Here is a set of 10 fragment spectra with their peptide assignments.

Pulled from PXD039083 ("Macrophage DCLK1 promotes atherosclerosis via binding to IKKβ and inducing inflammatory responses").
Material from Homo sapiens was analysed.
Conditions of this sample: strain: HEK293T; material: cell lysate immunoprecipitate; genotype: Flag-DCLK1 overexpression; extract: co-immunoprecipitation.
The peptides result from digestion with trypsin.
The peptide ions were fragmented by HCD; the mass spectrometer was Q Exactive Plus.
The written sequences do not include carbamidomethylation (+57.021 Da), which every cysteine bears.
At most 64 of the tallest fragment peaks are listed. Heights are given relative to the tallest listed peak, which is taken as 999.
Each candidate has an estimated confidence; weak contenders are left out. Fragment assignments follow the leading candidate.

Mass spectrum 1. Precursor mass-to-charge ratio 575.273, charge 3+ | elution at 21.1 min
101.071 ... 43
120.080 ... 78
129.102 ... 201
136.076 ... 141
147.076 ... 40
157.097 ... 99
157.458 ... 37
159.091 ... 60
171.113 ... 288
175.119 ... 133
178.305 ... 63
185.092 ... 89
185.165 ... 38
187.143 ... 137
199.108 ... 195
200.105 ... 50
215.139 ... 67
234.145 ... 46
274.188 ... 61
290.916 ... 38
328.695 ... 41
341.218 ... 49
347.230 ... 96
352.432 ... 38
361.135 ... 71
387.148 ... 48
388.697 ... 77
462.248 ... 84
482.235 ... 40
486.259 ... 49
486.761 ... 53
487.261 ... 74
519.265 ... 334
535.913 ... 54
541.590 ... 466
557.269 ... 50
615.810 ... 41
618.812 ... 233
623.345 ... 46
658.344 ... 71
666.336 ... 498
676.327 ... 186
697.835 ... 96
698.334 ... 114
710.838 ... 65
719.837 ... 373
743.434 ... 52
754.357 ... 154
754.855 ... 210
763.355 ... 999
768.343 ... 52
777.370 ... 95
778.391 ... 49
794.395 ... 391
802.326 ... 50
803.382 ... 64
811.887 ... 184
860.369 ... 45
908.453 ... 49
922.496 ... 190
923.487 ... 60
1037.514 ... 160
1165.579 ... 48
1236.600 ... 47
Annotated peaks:
101.07 immonium Q
120.08 immonium F
157.10 internal-PS-28
159.09 immonium W
171.11 a2
175.12 y1
185.09 internal-PS
199.11 b2
200.11 internal-AQ
361.14 internal-SSDA
388.70 y6-18^2
462.25 y3
519.27 y4
541.59 y14^3
618.81 y10^2
666.34 y5
676.33 y11^2
710.84 y12-18^2
719.84 y12^2
754.36 y13-18^2
754.86 y13-17^2
763.36 y13^2
777.37 y6-17
794.40 y6
802.33 b8
803.38 y14-17^2
811.89 y14^2
922.50 y7
1037.51 y8
1165.58 y9
1236.60 y10
What it could be:
* TPSSDAQDKQFGTWR: 99%
Bond coverage: 13 of 14
Protein: Translin-associated protein X (TSNAX, Q99598)
Neutral mass: 1722.797 Da

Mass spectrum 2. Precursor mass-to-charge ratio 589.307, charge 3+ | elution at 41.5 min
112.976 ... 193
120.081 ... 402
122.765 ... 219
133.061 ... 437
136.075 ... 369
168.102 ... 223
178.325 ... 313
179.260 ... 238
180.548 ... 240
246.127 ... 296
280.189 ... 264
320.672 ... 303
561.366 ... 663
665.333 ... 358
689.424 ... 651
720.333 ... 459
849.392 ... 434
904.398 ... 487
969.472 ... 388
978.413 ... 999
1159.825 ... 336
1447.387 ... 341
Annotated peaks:
120.08 immonium F
561.37 y5
689.42 y6
720.33 b6
849.39 b7
978.41 b8
What it could be:
* KPTFMDEEVQSILTK: 90%
Bond coverage: 5 of 14
Protein: Small ribosomal subunit protein mS22 (MRPS22, P82650)
Neutral mass: 1764.899 Da

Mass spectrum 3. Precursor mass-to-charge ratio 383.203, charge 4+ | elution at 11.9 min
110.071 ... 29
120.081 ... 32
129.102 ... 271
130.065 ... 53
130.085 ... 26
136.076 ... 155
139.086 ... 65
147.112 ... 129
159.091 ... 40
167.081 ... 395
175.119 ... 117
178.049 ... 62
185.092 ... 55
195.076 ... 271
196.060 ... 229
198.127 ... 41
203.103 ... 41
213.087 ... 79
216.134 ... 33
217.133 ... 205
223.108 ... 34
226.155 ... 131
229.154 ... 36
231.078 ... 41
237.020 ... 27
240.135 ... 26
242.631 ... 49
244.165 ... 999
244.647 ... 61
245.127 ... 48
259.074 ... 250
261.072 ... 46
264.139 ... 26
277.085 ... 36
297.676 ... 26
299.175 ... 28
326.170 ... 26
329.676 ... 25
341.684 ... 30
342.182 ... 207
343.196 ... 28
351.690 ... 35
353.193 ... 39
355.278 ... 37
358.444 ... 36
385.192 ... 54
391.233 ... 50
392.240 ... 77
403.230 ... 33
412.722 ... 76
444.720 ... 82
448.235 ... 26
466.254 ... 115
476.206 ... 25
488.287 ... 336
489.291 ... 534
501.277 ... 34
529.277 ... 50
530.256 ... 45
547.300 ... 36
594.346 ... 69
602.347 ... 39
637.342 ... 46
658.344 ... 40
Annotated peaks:
110.07 immonium H
159.09 immonium W
175.12 y1
297.68 y5-64^2
326.17 b3-17
329.68 y5^2
343.20 b3
385.19 y6-18^2
412.72 y7-64^2
444.72 y7^2
466.25 y4-64
529.28 b4
530.26 y4
594.35 y5-64
658.34 y5
What it could be:
* KVDWLTEKM(+15.99)HAR: 90%
Bond coverage: 6 of 11
Neutral mass: 1528.783 Da

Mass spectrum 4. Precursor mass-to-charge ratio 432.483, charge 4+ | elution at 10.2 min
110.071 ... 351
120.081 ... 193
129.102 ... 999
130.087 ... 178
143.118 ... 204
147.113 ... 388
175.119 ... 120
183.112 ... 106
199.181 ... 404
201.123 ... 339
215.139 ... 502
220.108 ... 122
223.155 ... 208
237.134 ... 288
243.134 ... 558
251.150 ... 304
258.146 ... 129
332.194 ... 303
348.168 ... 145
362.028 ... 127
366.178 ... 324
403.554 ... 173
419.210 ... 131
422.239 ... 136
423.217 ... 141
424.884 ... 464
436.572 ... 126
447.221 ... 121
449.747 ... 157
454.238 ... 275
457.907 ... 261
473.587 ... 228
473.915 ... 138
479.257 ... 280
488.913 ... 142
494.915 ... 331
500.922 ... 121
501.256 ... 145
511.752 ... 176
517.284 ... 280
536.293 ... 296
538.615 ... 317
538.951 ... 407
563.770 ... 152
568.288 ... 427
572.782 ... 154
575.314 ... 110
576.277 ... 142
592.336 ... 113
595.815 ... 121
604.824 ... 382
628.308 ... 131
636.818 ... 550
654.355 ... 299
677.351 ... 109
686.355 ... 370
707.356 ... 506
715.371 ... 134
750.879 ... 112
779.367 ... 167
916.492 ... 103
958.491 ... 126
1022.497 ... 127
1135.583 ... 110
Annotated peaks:
110.07 immonium H
129.10 y1-18
130.09 y1-17
147.11 y1
199.18 a2
258.15 y2-17
332.19 y3
348.17 internal-EVH-18
366.18 internal-EVH
422.24 y8-64^2
424.88 y11^3
447.22 y4
454.24 y8^2
457.91 y12^3
500.92 y13^3
501.26 y13^3 13C
511.75 y9^2
536.29 y10-64^2
538.62 y14^3
538.95 y14^3 13C
568.29 y10^2
575.31 y5
604.82 y11-64^2
628.31 y11-17^2
636.82 y11^2
654.36 y12-64^2
677.35 y12-18^2
686.36 y12^2
715.37 y7-64
750.88 y13^2
779.37 y7
958.49 y9-64
1022.50 y9
1135.58 y10
What it could be:
* ILEVHIDKGM(+15.99)KDGQK: 99%
Bond coverage: 12 of 14
Protein: DnaJ homolog subfamily A member 1 (DNAJA1, P31689)
Neutral mass: 1725.903 Da

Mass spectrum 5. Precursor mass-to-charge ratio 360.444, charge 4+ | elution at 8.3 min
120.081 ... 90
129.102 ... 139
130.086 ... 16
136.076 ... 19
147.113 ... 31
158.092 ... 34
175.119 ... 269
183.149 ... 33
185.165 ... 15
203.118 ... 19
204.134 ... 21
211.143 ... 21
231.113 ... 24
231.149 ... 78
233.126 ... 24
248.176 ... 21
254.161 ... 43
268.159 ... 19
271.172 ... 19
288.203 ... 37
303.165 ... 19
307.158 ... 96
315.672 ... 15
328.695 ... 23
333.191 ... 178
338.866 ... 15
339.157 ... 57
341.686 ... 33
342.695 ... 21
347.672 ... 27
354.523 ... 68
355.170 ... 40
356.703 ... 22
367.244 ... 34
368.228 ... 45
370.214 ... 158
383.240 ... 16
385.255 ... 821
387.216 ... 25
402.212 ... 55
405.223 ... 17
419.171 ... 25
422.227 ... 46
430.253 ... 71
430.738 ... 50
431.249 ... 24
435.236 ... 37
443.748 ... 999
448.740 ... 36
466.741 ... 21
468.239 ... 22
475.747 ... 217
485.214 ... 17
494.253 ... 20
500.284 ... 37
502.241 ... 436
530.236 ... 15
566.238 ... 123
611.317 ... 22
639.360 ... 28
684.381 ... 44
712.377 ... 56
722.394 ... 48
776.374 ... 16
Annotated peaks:
129.10 y1-18
130.09 y1-17
136.08 immonium Y
147.11 y1
204.13 y2
268.16 b4^2
387.22 y4-17
What it could be:
* LRQHAYEHSLGK: 90%
Bond coverage: 3 of 11
Protein: Perilipin-3 (PLIN3, O60664)
Neutral mass: 1437.747 Da

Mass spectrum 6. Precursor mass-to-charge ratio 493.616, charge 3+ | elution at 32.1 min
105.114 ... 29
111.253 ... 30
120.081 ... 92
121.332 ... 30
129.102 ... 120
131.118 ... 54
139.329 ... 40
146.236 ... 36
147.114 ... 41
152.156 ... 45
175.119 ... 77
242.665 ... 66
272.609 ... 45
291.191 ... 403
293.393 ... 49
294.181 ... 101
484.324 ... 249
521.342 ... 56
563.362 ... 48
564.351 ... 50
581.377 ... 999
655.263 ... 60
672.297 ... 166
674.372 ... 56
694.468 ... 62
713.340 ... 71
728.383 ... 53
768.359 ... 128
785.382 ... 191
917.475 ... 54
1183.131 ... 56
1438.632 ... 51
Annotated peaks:
175.12 y1
242.67 y4^2
291.19 y5^2
294.18 internal-PPV
484.32 y4
564.35 y5-17
581.38 y5
655.26 b6-17
672.30 b6
694.47 y6
768.36 b7-17
785.38 b7
What it could be:
* DKNQGELIPPVLR: 90%
Bond coverage: 5 of 12
Protein: Rho GTPase-activating protein 8 (ARHGAP8, P85298)
Neutral mass: 1477.826 Da

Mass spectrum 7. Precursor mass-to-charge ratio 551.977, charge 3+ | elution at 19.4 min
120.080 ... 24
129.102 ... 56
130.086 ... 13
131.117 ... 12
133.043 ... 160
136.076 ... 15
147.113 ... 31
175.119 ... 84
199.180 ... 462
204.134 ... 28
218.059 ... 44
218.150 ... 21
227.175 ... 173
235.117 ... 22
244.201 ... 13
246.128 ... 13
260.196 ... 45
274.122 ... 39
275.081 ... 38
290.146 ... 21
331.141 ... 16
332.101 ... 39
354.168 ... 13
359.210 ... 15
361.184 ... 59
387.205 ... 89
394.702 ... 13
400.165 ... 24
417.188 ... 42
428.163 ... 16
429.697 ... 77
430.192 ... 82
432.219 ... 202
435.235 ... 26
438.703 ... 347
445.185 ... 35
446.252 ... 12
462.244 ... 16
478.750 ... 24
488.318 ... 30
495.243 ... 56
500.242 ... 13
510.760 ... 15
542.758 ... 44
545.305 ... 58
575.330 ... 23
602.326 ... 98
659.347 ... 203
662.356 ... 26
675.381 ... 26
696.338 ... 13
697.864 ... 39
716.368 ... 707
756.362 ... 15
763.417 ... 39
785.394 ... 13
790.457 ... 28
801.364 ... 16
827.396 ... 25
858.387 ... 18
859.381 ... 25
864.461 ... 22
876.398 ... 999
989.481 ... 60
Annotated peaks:
120.08 immonium F
129.10 y1-18
130.09 y1-17
147.11 y1
260.20 y2
446.25 b8^2
462.24 b4
575.33 b5
662.36 b6
697.86 b13^2
763.42 y7
790.46 b7
864.46 y8
What it could be:
* GRFTISKTSTTVDLK: 90%
Bond coverage: 7 of 14
Neutral mass: 1652.909 Da

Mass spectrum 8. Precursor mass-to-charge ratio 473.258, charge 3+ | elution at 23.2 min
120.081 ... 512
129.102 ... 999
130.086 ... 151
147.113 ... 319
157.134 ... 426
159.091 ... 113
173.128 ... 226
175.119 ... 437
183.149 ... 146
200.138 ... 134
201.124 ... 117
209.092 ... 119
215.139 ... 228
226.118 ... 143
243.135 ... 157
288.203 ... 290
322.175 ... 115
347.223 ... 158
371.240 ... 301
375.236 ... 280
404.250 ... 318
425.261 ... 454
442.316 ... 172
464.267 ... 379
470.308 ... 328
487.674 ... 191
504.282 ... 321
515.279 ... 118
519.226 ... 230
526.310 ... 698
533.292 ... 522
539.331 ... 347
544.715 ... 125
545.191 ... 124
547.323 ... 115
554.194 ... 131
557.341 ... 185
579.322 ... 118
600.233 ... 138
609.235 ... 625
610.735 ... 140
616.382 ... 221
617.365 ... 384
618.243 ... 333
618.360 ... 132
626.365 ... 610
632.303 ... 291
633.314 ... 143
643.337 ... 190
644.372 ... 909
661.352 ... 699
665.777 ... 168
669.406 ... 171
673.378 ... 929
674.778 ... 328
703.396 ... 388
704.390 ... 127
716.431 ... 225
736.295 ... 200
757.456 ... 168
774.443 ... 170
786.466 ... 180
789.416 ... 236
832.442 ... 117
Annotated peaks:
120.08 immonium F
175.12 y1
226.12 b2-18
288.20 y2
425.26 y3
515.28 y8-17^2
519.23 b4
526.31 y4
632.30 b5
673.38 y5
786.47 y6
What it could be:
* DKQM(+15.99)LLFTHIR: 99%
Bond coverage: 7 of 10
Protein: E3 ubiquitin-protein ligase HUWE1 (HUWE1, Q7Z6Z7)
Neutral mass: 1416.752 Da

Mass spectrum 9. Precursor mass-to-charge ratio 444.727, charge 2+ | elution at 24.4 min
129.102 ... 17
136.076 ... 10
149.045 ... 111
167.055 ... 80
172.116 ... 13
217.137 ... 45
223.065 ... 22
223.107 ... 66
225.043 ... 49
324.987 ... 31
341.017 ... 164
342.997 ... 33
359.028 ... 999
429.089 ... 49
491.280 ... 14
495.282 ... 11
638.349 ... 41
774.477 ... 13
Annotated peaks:
129.10 y1-18
136.08 immonium Y
223.11 a2
491.28 y5
638.35 y6
What it could be:
* SYFSGLSK: 90%
Bond coverage: 2 of 7
Protein: 5-aminolevulinate synthase, non-specific, mitochondrial (ALAS1, P13196)
Neutral mass: 887.439 Da

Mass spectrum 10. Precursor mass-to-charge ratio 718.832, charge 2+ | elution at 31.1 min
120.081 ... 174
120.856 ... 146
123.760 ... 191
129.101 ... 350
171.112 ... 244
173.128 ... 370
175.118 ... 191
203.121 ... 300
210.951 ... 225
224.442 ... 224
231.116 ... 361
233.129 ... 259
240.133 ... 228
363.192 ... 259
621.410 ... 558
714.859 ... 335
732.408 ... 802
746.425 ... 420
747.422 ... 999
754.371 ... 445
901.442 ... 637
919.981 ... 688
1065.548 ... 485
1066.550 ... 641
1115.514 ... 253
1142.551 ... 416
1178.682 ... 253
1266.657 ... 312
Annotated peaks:
120.08 immonium F
175.12 y1
203.12 a2
231.12 b2
363.19 y3
754.37 y6
901.44 y7
1142.55 y10-64
What it could be:
* VMASM(+15.99)FYEVSTR: 90%
Bond coverage: 5 of 11
Protein: Multifunctional protein CAD (CAD, P27708)
Neutral mass: 1435.649 Da